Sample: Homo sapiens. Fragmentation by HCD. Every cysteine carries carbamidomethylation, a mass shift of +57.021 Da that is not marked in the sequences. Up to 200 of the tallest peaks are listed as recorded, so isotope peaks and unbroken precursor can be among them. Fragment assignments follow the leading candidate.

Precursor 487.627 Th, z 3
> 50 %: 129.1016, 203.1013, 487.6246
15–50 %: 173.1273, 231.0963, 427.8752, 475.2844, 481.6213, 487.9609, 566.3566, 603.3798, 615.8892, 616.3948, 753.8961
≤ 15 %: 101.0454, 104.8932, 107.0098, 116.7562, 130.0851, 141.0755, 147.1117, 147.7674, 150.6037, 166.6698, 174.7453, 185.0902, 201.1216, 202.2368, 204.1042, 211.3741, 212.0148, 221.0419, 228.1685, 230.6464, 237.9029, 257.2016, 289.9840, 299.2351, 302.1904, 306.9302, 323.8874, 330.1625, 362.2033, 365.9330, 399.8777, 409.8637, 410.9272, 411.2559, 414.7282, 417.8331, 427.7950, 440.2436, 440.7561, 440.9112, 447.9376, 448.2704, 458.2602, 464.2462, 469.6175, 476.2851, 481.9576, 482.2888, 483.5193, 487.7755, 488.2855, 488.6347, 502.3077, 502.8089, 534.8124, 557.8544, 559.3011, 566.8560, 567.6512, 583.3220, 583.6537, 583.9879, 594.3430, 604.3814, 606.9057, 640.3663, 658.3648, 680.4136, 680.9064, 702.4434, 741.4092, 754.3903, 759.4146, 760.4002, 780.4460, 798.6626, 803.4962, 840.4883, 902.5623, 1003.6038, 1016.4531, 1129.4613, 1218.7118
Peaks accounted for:
- y1 +K, 147.1117
- y3 +SQ, 362.2033
- y4 +I, 475.2844
- y5 +K, 603.3798
- y5++, 302.1904
- y6 +V, 702.4434
- y7 +T, 803.4962
- y8 +V, 902.5623
- y9 +T, 1003.6038
- y9++, 502.3077
- y10++ +K, 566.3566
- y11++ +V, 615.8892
- y11+++, 410.9272
- y12++ +E, 680.4136
- b2 +TE, 231.0963
- b3 +V, 330.1625
- b4 +K, 458.2602
- b5 +T, 559.3011
- b6 +V, 658.3648
- b7 +T, 759.4146
- y1-H2O, 129.1016
- y1-NH3, 130.0851
- y10-NH3++, 557.8544
- b4-H2O, 440.2436
- b6-H2O, 640.3663
- b7-H2O, 741.4092
- b8-H2O, 840.4883
- a2, 203.1013
- prec-H2O+++, 481.6213
- prec+++, 487.6246
- int TV-CO, 173.1273
- int TV, 201.1216
- int VK, 228.1685
- a2 iso1, 204.1042
- y4 iso1, 476.2851
- prec-H2O+++ iso1, 481.9576
- prec-H2O+++ iso2, 482.2888
- prec+++ iso1, 487.9609
- y9++ iso1, 502.8089
- y10++ iso1, 566.8560
- y5 iso1, 604.3814
- y11++ iso1, 616.3948
Likeliest peptide: TEVKTVTVKISQK
Reliability: very strong
Other candidates: none
Modifications: none; Formula: C64H117N17O21; Calculated monoisotopic mass: 1459.8610 Da; Share of listed intensity explained: 71%; Protein: Aldehyde dehydrogenase 1A1 (ALDH1A1, P00352); Protein positions: 487-499; Measured neutral mass: 1459.859 Da; Stretches of unproven order: S11-Q12